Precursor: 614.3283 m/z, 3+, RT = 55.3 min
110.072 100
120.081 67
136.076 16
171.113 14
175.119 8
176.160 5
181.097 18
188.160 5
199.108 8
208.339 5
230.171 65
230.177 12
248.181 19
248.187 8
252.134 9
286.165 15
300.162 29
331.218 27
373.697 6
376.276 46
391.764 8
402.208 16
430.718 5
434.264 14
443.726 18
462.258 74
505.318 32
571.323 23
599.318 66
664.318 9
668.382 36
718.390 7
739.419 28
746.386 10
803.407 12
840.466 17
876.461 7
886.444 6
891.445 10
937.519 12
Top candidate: (+229.16)-TMHFGTPTAYEK(+229.16) - 0.99
Mods: a TMT 6/10/11-plex tag on the N-terminus and a TMT 6/10/11-plex tag on K12; Theoretical neutral mass: 1839.9595 Da; Precursor error: +1.9 ppm; Backbone bonds with an ion: 11 of 11; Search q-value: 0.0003; Protein's organism: Homo sapiens; Neutral mass: 1839.963 Da
Annotation:
| m/z | ion |
|---|---|
| 376.276 | y_1 |
| 505.318 | y_2 |
| 668.382 | y_3 |
| 739.419 | y_4 |
| 840.466 | y_5 |
| 937.519 | y_6 |
| 331.218 | b_1 |
| 462.258 | b_2 |
| 599.318 | b_3 |
| 300.162 | b_3^2 |
| 746.386 | b_4 |
| 373.697 | b_4^2 |
| 803.407 | b_5 |
| 402.208 | b_5^2 |
| 886.444 | b_6-18 |
| 443.726 | b_6-18^2 |
| 434.264 | a_2 |
| 571.323 | a_3 |
| 718.390 | a_4 |
| 171.113 | int. TP-28 |
| 181.097 | int. TP-18 |
| 199.108 | int. TP |
| 110.072 | imm H |
| 120.081 | imm F |
| 136.076 | imm Y |
| 230.171 | intact tag |

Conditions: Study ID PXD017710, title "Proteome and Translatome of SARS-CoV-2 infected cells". The biological source of the sample is Homo sapiens. Recorded for this sample: run type: fraction series; material: cells; fraction: 8. The proteins underwent trypsin digestion. Fragment spectra were generated by HCD and measured on Q Exactive HF.